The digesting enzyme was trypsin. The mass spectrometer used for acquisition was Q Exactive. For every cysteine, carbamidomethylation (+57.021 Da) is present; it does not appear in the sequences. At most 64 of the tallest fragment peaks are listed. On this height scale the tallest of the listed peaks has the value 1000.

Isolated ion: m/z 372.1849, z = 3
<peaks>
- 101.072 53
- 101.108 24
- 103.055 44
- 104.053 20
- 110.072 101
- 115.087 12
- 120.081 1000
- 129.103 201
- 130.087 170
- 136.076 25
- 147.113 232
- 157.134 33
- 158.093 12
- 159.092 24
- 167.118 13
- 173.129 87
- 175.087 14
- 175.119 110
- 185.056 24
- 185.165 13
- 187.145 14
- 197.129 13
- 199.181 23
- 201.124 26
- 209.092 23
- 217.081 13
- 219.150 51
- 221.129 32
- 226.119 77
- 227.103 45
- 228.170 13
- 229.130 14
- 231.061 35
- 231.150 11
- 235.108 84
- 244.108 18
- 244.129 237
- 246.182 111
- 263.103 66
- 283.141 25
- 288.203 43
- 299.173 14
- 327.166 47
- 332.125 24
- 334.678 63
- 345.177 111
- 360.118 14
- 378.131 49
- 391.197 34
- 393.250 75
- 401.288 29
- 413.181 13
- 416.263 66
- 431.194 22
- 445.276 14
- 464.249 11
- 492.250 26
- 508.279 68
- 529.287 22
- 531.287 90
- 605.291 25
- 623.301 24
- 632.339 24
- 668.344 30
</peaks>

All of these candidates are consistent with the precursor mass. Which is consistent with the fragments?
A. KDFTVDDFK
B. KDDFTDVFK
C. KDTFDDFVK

Answer: C

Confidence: confident
Ion assignments: a1 101.108 | immonium F 120.081 | y1-18 129.103 | y1-17 130.087 | y1 147.113 | y3^2 197.129 | int. DT 217.081 | b2-18 226.119 | b2-17 227.103 | y2-18 228.170 | int. DD 231.061 | int. FD-28 235.108 | b2 244.129 | y2 246.182 | int. FD 263.103 | b3-18 327.166 | b3 345.177 | int. FDD 378.131 | y3 393.250 | a4 464.249 | b4 492.250 | y4 508.279 | y5-18 605.291 | y5 623.301